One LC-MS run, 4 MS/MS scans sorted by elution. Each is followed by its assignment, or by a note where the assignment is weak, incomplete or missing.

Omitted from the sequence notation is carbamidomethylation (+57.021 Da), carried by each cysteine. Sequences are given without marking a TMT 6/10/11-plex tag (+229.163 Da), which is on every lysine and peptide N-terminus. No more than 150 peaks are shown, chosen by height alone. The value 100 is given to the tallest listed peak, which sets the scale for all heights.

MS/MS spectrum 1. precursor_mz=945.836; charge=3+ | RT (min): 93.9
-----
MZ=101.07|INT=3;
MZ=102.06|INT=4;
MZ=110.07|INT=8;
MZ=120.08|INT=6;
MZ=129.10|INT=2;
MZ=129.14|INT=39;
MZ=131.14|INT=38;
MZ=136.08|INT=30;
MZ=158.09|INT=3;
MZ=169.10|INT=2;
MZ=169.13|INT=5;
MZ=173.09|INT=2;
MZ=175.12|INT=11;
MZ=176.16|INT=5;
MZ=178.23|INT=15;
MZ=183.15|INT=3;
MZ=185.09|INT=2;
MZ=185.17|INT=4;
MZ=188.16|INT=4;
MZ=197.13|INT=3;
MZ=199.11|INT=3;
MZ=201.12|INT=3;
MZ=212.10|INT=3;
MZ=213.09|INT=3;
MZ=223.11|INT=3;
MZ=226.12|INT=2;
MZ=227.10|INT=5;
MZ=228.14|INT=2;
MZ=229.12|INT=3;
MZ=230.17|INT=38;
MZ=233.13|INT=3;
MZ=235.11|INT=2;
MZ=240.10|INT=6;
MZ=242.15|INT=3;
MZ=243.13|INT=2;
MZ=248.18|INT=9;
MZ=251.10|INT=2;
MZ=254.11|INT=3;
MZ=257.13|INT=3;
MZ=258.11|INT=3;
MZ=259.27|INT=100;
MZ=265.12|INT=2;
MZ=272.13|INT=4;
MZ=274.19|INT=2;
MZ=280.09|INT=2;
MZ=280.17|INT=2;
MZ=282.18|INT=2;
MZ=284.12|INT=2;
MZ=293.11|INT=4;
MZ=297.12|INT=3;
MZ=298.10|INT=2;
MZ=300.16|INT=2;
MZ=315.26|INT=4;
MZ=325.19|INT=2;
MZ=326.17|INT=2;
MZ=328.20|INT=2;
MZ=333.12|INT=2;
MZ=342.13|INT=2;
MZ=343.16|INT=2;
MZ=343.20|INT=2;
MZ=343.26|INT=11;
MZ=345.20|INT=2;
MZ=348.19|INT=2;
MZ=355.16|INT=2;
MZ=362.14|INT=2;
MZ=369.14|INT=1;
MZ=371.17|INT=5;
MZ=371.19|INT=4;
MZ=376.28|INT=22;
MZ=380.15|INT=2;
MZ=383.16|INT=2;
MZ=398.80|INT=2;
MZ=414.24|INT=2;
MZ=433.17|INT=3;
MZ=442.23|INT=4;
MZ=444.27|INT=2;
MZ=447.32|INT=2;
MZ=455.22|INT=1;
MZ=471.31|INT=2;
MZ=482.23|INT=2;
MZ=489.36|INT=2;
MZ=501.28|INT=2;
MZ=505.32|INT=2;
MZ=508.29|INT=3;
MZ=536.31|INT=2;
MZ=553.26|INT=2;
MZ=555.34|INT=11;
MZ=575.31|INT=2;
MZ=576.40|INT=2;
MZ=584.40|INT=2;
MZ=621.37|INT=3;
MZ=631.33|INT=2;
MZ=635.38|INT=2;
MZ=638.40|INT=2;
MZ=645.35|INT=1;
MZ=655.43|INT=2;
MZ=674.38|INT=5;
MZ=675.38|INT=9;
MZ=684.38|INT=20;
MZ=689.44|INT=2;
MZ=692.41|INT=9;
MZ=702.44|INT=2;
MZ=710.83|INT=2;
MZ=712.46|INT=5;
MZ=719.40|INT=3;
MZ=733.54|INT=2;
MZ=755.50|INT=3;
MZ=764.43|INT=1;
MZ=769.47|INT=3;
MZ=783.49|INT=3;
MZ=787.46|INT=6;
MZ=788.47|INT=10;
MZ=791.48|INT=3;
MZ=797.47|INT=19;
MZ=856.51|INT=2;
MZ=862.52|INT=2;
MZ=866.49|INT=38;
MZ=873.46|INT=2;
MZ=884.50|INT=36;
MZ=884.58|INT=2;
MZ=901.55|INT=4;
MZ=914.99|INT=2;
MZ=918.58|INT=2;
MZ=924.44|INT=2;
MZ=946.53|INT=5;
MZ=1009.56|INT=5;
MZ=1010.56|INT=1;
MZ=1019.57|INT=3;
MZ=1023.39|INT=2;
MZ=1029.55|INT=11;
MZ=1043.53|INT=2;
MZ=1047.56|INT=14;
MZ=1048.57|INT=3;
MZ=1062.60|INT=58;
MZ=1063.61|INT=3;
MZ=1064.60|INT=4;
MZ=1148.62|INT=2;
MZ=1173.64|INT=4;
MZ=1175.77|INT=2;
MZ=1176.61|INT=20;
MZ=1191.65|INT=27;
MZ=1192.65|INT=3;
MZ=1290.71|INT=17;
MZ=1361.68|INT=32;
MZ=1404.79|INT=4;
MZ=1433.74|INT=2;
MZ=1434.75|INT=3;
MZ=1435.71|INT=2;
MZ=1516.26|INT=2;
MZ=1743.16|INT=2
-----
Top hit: LPDELSYEQGALVEP(+15.99)SAVALYAVR
Probability: 0.75
Other candidates: none of these (prob. 0.25)
Assigned peaks:
1062.60	y10
129.14	tag reporter
131.14	tag reporter
866.49	b6-H2O
230.17	whole tag
884.50	b6
1361.68	b10
136.08	imm(Y)
1191.65	y11
684.38	b4
1176.61	b8
797.47	b5
1290.71	y12
1047.56	b7
343.26	b1
1029.55	b7-H2O
555.34	b3
175.12	y1
675.38	y6-NH3
692.41	y6
240.10	int. EQ-H2O
315.26	a1
293.11	int. YE
371.19	int. P(+15.99)SAV
102.06	imm(E)
1173.64	y11-H2O
442.23	int. P(+15.99)SAVA
272.13	int. P(+15.99)SA
1019.57	a7
229.12	int. VE
223.11	int. SY-CO
1192.65	y11 isotope
258.11	int. EQ
769.47	a5
213.09	int. PD
1048.57	b7 isotope
621.37	y5
254.11	int. P(+15.99)SA-H2O
257.13	int. QGA
201.12	int. LS
791.48	y7
158.09	y1-NH3
508.29	y4
242.15	int. GAL
101.07	imm(Q)
1063.61	y10 isotope
862.52	y8
265.12	int. YE-CO
348.19	int. ALY
243.13	int. EL
235.11	int. YA
274.19	y2
1148.62	a8
185.09	int. PD-CO
251.10	int. SY
328.20	y3-NH3
342.13	int. PDE
362.14	int. SYE-H2O
380.15	int. SYE
455.22	int. PDEL

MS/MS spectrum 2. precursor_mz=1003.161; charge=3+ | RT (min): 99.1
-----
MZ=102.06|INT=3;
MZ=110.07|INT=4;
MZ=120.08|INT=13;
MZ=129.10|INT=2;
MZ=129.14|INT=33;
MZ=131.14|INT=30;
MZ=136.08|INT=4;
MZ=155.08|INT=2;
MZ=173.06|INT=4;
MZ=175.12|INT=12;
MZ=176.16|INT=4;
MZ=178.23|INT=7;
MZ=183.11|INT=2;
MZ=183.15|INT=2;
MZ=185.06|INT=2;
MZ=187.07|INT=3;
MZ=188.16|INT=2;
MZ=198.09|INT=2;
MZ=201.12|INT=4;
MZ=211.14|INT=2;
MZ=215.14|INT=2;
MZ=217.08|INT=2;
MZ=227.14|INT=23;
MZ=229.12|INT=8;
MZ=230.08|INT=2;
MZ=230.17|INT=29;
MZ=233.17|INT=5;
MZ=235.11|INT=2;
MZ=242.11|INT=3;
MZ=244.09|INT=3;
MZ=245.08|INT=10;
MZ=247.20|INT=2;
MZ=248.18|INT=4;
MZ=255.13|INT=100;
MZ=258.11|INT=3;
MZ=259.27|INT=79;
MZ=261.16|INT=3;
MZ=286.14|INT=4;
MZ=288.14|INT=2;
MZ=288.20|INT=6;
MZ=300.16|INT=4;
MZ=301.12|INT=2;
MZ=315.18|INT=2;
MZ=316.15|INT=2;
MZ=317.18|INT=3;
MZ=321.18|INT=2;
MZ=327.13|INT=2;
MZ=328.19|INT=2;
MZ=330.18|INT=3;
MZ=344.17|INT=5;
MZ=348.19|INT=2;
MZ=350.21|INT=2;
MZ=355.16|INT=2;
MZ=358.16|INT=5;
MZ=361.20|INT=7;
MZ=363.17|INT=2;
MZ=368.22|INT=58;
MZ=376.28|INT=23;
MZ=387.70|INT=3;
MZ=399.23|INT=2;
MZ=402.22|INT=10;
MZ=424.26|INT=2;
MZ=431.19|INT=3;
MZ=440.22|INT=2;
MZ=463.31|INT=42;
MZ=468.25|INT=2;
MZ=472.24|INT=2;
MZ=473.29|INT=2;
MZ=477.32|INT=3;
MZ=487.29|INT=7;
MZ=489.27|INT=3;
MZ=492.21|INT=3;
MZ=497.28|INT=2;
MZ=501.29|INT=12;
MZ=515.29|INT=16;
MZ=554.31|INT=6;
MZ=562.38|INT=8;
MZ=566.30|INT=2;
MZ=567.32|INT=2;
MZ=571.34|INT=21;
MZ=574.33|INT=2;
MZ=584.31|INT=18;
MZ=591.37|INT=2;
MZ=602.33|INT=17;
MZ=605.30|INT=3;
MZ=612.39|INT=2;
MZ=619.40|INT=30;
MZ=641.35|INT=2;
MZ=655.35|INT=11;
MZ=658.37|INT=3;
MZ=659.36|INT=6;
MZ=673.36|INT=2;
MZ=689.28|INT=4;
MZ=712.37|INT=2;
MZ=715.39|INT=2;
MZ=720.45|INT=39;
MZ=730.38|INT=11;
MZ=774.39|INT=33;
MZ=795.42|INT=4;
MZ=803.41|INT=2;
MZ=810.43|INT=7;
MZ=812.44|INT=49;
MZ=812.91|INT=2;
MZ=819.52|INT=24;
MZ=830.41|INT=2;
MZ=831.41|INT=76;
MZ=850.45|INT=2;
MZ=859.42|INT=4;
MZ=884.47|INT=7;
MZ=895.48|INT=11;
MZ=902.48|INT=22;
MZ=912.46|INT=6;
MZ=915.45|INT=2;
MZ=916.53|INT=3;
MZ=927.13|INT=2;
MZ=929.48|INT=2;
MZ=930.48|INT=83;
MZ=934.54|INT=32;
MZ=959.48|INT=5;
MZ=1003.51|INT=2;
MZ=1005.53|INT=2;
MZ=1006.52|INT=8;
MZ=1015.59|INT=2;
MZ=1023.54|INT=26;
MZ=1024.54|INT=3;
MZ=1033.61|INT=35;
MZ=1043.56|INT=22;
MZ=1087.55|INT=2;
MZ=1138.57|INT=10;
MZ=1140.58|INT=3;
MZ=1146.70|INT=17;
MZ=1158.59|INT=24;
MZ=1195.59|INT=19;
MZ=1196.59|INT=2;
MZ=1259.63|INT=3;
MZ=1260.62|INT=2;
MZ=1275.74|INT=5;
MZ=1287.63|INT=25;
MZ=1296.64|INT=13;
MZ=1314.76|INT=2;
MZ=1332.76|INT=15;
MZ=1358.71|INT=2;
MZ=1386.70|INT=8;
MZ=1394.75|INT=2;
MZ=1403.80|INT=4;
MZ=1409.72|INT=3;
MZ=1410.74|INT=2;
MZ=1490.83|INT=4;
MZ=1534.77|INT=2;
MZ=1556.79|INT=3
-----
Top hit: GDVTGDGVIDEVFLTGN(+0.98)QM(+15.99)PGSPLWR via the M+1 peak
Probability: 0.60
Other candidates: GDVTGDGVIDEVFLTGNQ(+0.98)M(+15.99)PGSPLWR via the M+1 peak (prob. 0.25); none of these (prob. 0.15)
Source protein: Uncharacterized protein YybI (yybI, P37495)
Assigned peaks for the leading candidate:
930.48	b8
831.41	b7
812.44	y7
774.39	b6
129.14	tag reporter
131.14	tag reporter
230.17	whole tag
1023.54	y9-CH4SO
1287.63	b11
1158.59	b10
1043.56	b9
902.48	a8
571.34	y4
1195.59	y11-CH4SO
602.33	b4
120.08	imm(F)
1296.64	y12-CH4SO
501.29	b3
175.12	y1
895.48	y8-CH4SO
402.22	b2
1138.57	y10-CH4SO
1386.70	b12
361.20	y2
912.46	b8-H2O
554.31	y4-NH3
659.36	b5
344.17	y2-NH3
358.16	int. IDE
959.48	y8
795.42	y7-NH3
1259.63	a11
1556.79	y14-CH4SO
658.37	y5
1409.72	y13-CH4SO
1024.54	y9-CH4SO isotope
489.27	int. EVFL
1140.58	b10-H2O
242.11	int. PGS
102.06	imm(E)
328.19	int. VID
1087.55	y9
803.41	a7
301.12	int. GN(+0.98)Q
715.39	y6
1196.59	y11-CH4SO isotope
321.18	y5-NH3 2+
230.08	int. GDG
1358.71	a12
641.35	b5-H2O
316.15	int. DVT
473.29	a3

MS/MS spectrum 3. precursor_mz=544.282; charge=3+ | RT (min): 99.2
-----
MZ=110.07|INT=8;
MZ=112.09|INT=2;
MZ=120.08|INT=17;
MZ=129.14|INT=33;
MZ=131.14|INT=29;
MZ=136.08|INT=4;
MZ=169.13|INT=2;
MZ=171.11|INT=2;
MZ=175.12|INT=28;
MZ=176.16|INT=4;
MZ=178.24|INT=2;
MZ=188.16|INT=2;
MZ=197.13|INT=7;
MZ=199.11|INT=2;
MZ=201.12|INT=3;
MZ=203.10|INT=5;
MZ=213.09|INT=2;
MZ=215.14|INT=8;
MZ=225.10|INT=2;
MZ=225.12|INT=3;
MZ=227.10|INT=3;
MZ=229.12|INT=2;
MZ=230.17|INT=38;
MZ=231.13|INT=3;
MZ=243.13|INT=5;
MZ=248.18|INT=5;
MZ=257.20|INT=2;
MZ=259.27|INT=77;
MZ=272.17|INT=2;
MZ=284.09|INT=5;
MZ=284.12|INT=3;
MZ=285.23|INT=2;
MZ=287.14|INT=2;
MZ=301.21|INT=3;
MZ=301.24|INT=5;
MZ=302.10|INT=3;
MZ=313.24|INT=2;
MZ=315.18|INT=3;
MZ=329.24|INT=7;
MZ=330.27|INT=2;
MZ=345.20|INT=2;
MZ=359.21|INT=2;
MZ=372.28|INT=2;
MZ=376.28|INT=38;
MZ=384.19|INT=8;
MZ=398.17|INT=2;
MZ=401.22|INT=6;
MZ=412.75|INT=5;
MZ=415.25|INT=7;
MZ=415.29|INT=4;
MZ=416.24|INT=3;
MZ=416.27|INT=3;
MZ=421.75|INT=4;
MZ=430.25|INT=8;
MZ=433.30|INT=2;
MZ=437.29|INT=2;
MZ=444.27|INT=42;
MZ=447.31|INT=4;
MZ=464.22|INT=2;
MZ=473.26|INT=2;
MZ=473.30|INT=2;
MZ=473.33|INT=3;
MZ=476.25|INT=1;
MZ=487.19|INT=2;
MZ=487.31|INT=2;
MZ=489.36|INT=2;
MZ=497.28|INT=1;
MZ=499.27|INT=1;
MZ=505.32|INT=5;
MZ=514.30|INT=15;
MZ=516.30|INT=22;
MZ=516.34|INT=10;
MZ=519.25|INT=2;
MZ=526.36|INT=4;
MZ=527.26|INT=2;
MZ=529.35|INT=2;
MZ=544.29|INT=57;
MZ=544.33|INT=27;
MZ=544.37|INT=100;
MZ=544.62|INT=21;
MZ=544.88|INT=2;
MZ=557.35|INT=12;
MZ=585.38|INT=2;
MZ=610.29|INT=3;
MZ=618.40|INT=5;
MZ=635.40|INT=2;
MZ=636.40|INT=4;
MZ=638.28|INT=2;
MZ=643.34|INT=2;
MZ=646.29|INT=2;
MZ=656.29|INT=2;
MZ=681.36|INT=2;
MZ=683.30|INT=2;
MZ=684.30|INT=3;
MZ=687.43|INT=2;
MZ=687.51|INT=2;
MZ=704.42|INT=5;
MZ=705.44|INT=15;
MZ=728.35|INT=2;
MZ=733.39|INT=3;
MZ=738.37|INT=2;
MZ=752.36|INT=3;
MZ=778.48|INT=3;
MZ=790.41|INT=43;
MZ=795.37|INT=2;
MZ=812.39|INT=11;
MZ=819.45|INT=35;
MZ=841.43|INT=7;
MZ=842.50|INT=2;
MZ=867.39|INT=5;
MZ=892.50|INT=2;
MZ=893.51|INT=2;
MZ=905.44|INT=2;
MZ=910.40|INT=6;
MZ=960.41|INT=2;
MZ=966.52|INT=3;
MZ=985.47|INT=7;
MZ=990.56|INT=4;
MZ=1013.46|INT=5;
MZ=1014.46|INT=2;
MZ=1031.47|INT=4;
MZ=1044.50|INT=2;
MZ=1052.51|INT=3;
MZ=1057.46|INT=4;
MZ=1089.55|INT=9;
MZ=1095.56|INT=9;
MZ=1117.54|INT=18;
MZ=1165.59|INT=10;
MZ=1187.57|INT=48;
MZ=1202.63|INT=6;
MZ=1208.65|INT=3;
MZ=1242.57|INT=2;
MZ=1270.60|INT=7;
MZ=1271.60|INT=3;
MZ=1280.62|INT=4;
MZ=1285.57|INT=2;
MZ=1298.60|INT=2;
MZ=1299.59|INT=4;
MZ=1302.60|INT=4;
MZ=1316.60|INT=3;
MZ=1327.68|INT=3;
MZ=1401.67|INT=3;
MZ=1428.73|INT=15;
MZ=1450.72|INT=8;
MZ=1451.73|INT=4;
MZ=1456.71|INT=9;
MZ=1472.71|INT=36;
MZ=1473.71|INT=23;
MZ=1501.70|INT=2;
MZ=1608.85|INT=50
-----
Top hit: VDLFDFELPER and a sodium ion in place of a proton (+21.982 Da), position not fixed by the fragments
Probability: 0.90
Source protein: S-adenosylmethionine:tRNA ribosyltransferase-isomerase (queA, O32054)
Assigned peaks:
1187.57	y9
790.41	y6
444.27	b2
230.17	whole tag
129.14	tag reporter
131.14	tag reporter
175.12	y1
1117.54	b7
120.08	imm(F)
514.30	y4
1428.73	a10
557.35	b3
1089.55	a7
1456.71	b10
384.19	y3-NH3
841.43	b5
329.24	b1
401.22	y3
910.40	y7-NH3
301.24	a1
704.42	b4
1302.60	y10
1057.46	y8-NH3
1327.68	b9
416.27	a2
287.14	y2-NH3
112.09	imm(R-NH3)
643.34	y5
1285.57	y10-NH3
398.17	int. LFD(+21.98)
529.35	a3
464.22	y7 2+
497.28	y4-NH3

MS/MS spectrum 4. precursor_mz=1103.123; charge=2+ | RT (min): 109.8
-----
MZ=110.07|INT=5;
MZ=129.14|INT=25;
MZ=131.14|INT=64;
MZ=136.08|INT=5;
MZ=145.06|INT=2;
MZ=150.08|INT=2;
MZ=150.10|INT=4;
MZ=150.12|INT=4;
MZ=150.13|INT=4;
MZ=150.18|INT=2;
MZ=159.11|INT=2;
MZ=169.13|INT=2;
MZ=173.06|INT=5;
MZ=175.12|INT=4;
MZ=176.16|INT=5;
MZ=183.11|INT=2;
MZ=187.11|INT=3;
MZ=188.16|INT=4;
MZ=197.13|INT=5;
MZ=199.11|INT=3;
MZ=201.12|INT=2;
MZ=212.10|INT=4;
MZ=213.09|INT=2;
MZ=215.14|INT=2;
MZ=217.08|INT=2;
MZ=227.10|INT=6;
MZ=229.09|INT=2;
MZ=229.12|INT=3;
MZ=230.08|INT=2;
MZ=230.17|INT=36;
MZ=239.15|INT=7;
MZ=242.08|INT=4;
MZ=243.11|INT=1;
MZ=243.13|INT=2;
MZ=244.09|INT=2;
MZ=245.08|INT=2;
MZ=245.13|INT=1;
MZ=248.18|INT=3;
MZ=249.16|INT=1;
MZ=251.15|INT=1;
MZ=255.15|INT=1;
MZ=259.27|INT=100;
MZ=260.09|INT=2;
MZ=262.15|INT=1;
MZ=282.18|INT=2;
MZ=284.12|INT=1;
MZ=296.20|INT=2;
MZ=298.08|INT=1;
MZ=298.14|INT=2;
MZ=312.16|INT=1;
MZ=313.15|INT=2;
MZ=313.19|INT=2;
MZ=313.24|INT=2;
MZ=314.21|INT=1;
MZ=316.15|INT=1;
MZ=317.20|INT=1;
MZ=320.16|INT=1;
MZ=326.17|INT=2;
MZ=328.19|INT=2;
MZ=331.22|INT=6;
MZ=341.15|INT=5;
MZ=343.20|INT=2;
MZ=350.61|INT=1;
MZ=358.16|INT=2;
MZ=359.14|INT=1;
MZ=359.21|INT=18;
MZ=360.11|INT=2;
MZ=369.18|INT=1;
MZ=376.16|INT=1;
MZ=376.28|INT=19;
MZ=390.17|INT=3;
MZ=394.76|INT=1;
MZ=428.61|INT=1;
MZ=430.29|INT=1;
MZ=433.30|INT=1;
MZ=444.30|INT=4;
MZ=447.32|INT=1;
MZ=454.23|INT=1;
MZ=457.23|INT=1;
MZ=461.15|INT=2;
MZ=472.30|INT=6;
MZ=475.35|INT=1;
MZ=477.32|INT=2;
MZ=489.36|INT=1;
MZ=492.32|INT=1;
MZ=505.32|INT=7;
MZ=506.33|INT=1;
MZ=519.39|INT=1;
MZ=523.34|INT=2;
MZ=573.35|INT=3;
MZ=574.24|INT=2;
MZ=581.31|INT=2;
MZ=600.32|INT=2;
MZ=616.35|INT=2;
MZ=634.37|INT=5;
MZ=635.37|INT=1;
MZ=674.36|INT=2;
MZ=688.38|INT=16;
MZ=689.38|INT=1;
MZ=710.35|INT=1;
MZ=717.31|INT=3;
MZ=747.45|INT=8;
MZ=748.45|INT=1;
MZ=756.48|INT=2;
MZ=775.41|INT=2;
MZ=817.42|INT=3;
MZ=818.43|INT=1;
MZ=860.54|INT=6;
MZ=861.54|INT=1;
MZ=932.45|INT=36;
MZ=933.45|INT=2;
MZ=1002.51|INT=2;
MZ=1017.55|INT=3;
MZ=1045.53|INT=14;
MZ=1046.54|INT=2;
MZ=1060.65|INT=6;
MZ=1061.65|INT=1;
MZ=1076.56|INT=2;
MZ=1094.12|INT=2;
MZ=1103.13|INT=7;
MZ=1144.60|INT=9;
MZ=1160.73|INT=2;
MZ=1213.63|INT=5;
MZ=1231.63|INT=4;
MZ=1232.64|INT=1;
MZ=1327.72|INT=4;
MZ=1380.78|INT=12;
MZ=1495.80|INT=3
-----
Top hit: EITDEDLVSLILEEK via the M+1 peak
Probability: 0.99
Bond coverage: 14 of 14 | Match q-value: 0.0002 | Source protein: 2-isopropylmalate synthase (leuA, P94565)
Assigned peaks:
131.14	tag reporter
230.17	whole tag
932.45	b6
129.14	tag reporter
376.28	y1
359.21	b1
688.38	b4
1045.53	b7
1144.60	b8
747.45	y4
505.32	y2
472.30	b2
1060.65	y7
860.54	y5
331.22	a1
1213.63	b9-H2O
634.37	y3
1231.63	b9
444.30	a2
817.42	b5
573.35	b3
933.45	b6 isotope
296.20	int. SLI-H2O
1046.54	b7 isotope
1094.12	prec-NH3 2+
616.35	y3-H2O
358.16	int. EDL
328.19	int. DLV
360.11	int. DED
461.15	int. TDED
818.43	b5 isotope
314.21	int. SLI
635.37	y3 isotope
457.23	int. EDLV
748.45	y4 isotope
1061.65	y7 isotope
689.38	b4 isotope
1232.64	b9 isotope
506.33	y2 isotope
861.54	y5 isotope

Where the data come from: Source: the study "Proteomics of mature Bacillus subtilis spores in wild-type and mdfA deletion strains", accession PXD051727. The sample was taken from Bacillus subtilis PY79. The sample: strain: PY79; material: mature spores; extract: high pH reversed-phase peptide fraction; fraction: 3. Peptides were produced with trypsin as the protease. What were the spectra measured on? Orbitrap Fusion.